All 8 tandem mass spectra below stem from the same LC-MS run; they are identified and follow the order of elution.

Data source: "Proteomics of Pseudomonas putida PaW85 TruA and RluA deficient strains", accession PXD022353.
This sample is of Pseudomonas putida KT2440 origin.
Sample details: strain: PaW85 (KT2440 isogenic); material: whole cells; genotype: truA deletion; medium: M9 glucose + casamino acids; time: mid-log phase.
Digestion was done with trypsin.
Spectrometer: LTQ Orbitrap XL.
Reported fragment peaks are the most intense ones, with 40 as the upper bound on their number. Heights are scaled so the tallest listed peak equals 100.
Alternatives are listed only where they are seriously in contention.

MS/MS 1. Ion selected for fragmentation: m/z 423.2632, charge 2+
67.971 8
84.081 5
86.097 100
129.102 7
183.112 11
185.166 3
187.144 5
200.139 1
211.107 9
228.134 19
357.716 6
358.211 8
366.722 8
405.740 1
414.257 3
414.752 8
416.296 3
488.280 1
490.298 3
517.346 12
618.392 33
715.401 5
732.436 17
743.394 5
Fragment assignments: 416.296 -> y3 +LRK, 517.346 -> y4 +T, 618.392 -> y5 +T, 732.436 -> y6 +N, 366.722 -> y6++, 228.134 -> b2 +LN, 129.102 -> y1-H2O, 357.716 -> y6-H2O++, 358.211 -> y6-NH3++, 211.107 -> b2-NH3, 200.139 -> a2, 414.257 -> parent-H2O++, 414.752 -> parent-NH3++, 84.081 -> immonium K-NH3, 86.097 -> immonium L/I
ID: LNTTLRK
Confidence: 95%
Protein's organism: Pseudomonas putida
Neutral mass: 844.512 Da
Order not fixed by the main ion series: L5-K7

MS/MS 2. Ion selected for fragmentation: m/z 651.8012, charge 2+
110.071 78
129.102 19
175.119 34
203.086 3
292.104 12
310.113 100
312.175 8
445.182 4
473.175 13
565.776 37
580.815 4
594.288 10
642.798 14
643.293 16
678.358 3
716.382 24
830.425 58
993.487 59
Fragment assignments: 175.119 -> y1 +R, 312.175 -> y2 +H, 716.382 -> y6, 830.425 -> y7 +N, 993.487 -> y8 +Y, 565.776 -> y9++ +H, 594.288 -> y10++ +G, 310.113 -> b3 +DGH, 473.175 -> b4 +Y, 292.104 -> b3-H2O, 445.182 -> a4, 642.798 -> parent-H2O++, 643.293 -> parent-NH3++, 110.071 -> immonium H
ID: DGHYNGTVFHR
Confidence: 99%
Protein's organism: Pseudomonas putida
Neutral mass: 1301.588 Da
Order not fixed by the main ion series: G6-F9

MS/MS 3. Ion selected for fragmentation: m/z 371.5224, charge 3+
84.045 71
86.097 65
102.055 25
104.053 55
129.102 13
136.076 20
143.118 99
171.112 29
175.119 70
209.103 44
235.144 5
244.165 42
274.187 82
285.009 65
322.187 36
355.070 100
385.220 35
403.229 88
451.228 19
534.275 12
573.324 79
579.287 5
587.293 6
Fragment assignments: 175.119 -> y1 +R, 274.187 -> y2 +V, 403.229 -> y3 +E, 534.275 -> y4 +M, 209.103 -> b2 +AH, 322.187 -> b3 +L, 451.228 -> b4 +E, 579.287 -> b5 +Q, 385.220 -> y3-H2O, 84.045 -> immonium E-H2O, 86.097 -> immonium L/I, 102.055 -> immonium E, 104.053 -> immonium M
ID: AHLEQMEVR
Confidence: 99%
Protein's organism: Pseudomonas putida
Neutral mass: 1111.545 Da
Order not fixed by the main ion series: A1-H2

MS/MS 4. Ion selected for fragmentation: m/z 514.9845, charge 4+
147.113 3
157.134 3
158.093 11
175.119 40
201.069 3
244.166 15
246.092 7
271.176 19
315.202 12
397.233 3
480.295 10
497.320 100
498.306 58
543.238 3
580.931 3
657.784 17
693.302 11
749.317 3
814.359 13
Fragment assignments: 147.113 -> y1 +K, 244.166 -> y2 +P, 315.202 -> y3 +A, 657.784 -> y11++, 693.302 -> y12++ +A, 580.931 -> y15+++ +LNQ, 246.092 -> b2 +MN, 814.359 -> b14++, 543.238 -> b14+++
ID: MNALNQAHC[+57.0215]EAC[+57.0215]RADAPK
Confidence: 90%
Protein's organism: Pseudomonas putida
Neutral mass: 2055.909 Da
Order not fixed by the main ion series: M1-N2, L4-Q6, H8-A14

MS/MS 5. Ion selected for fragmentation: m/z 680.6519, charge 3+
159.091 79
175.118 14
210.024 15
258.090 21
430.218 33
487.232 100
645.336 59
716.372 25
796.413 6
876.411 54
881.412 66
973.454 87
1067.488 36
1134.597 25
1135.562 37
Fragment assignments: 645.336 -> y5, 716.372 -> y6 +A, 876.411 -> y7 +C[+57.0215], 973.454 -> y8 +P, 487.232 -> y8++, 881.412 -> b8, 1067.488 -> b9 +W, 258.090 -> int PC[+57.0215], 159.091 -> immonium W
ID: TQIHQASDWPC[+57.0215]APC[+57.0215]LQK
Confidence: 90%
Protein's organism: Pseudomonas putida
Neutral mass: 2038.934 Da
Order not fixed by the main ion series: T1-D8, P13-K17

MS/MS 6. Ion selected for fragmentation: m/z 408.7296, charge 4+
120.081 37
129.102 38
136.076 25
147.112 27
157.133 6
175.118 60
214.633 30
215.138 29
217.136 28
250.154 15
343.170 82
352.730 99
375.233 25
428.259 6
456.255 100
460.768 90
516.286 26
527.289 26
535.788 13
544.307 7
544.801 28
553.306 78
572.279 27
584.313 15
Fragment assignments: 175.118 -> y1 +R, 352.730 -> y5++, 460.768 -> y7++ +TD, 553.306 -> y9++ +GQ, 343.170 -> b3 +ARD, 456.255 -> b4 +L, 527.289 -> b5 +A, 584.313 -> b6 +G, 516.286 -> y8-NH3++, 544.307 -> y9-H2O++, 544.801 -> y9-NH3++, 428.259 -> a4, 120.081 -> immonium F
ID: ARDLAGQTDLLFRR
Confidence: 99%
Protein's organism: Pseudomonas putida
Neutral mass: 1630.889 Da
Order not fixed by the main ion series: A1-D3, T8-D9, L10-R13

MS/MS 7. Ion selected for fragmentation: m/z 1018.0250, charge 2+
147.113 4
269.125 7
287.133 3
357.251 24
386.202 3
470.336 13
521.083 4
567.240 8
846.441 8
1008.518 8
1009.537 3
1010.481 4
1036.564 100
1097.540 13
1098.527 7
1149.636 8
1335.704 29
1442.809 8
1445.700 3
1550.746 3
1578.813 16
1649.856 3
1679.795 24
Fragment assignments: 147.113 -> y1 +K, 470.336 -> y4 +PLL, 1036.564 -> y9, 1149.636 -> y10 +L, 1335.704 -> y12 +GE, 1578.813 -> y14 +GW, 1649.856 -> y15 +A, 287.133 -> b3 +GTQ, 386.202 -> b4 +V, 269.125 -> b3-H2O, 567.240 -> int PPEQD
ID: GTQVAGWGELPPEQDPLLK
Confidence: 90%
Protein's organism: Pseudomonas putida
Neutral mass: 2034.035 Da
Order not fixed by the main ion series: G1-Q3, G6-W7, G8-E9, P11-D15, P16-L18

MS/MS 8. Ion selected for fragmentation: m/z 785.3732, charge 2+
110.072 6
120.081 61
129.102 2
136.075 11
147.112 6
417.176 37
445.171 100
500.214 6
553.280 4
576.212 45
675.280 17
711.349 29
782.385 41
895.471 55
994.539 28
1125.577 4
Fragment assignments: 147.112 -> y1 +K, 553.280 -> y4 +C[+57.0215]FV, 711.349 -> y6 +GT, 782.385 -> y7 +A, 895.471 -> y8 +I, 994.539 -> y9 +V, 1125.577 -> y10 +M, 445.171 -> b4, 576.212 -> b5 +M, 675.280 -> b6 +V, 129.102 -> y1-H2O, 417.176 -> a4, 120.081 -> immonium F
ID: [-17.0265]-QADFMVIAGTC[+57.0215]FVK
Confidence: 99%
Protein's organism: Pseudomonas putida
Neutral mass: 1568.732 Da
Order not fixed by the main ion series: Q1-F4, G9-T10, C11-V13